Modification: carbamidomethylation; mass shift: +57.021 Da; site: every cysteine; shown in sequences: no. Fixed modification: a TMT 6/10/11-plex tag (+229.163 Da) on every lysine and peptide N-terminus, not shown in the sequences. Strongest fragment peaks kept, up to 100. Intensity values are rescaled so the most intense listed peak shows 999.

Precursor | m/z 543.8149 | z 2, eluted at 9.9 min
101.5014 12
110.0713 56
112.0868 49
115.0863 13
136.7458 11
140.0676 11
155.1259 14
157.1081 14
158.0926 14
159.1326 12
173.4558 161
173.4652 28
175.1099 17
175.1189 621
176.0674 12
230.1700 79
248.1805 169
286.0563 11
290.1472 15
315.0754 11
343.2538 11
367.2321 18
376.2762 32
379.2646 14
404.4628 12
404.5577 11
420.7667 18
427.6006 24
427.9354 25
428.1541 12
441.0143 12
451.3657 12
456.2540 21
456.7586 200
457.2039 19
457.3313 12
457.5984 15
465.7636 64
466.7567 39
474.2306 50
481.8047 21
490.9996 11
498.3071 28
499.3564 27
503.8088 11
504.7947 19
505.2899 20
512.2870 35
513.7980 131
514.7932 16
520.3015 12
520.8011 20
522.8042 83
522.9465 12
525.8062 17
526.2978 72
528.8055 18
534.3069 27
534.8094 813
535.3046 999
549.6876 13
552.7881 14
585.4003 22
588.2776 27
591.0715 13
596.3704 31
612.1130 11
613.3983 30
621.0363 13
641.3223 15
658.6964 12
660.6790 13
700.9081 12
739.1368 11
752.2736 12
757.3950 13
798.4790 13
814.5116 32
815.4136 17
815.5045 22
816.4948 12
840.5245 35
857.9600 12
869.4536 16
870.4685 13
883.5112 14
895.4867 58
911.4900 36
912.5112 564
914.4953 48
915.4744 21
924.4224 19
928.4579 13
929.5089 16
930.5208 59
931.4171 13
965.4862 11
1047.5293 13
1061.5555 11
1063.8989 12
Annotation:
  112.0868 R-NH3 immonium
  157.1081 y1-H2O
  158.0926 y1-NH3
  175.1189 y1
  230.1700 intact tag
  290.1472 y2
  343.2538 b1
  456.7586 b6(2+)
  457.2039 y4-NH3
  474.2306 y4
  499.3564 b2
  534.8094 parent-H2O(2+)
  535.3046 parent-NH3(2+)
  585.4003 a3
  588.2776 y5
  596.3704 b3-NH3
  613.3983 b3
  895.4867 b6-NH3
  912.5112 b6
Top candidate: LRNPSDR
Probability: 60%

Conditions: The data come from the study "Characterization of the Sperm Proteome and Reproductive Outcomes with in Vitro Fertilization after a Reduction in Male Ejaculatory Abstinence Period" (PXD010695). Origin (species): Homo sapiens. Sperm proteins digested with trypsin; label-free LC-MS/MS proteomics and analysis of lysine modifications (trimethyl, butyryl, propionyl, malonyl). Sample details: material: sperm from semen; clinical group: normal. Protein cleavage by trypsin. MS2 spectra: HCD, acquired on Orbitrap Fusion.